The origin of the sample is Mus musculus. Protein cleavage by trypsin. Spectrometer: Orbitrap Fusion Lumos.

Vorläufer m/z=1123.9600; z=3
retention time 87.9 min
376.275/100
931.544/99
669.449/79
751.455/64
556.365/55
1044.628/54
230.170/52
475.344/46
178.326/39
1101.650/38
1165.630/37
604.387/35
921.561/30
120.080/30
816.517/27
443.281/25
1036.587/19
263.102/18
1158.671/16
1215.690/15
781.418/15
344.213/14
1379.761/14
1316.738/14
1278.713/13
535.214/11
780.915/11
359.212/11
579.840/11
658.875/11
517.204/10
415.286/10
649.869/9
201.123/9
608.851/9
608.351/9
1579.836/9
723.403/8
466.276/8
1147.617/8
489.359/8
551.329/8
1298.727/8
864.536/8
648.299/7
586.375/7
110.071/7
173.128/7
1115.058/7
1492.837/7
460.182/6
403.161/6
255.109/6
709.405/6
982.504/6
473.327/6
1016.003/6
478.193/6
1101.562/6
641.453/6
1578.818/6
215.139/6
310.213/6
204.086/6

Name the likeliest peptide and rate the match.
(tmt)-NVLIFDLGGGTFDVSILTIEDGIFEVK(tmt), secure

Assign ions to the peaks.
120.080 (imm. F); 173.128 (internal SI-CO); 201.123 (internal SI); 215.139 (internal LT); 230.170 (tag ion); 263.102 (internal FD); 344.213 (b1); 376.275 (y1); 415.286 (a2); 443.281 (b2); 475.344 (y2); 556.365 (b3); 586.375 (y3-H2O); 604.387 (y3); 641.453 (a4); 669.449 (b4); 751.455 (y4); 816.517 (b5); 864.536 (y5); 921.561 (y6); 931.544 (b6); 1036.587 (y7); 1044.628 (b7); 1101.650 (b8); 1147.617 (y8-H2O); 1158.671 (b9); 1165.630 (y8); 1215.690 (b10); 1278.713 (y9); 1298.727 (b11-H2O); 1316.738 (b11); 1379.761 (y10); 1492.837 (y11)

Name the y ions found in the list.
y1, y2, y3, y4, y5, y6, y7, y8, y9, y10 and y11.

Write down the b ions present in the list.
b1, b2, b3, b4, b5, b6, b7, b8, b9, b10 and b11.

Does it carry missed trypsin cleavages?
Missed sites: 0.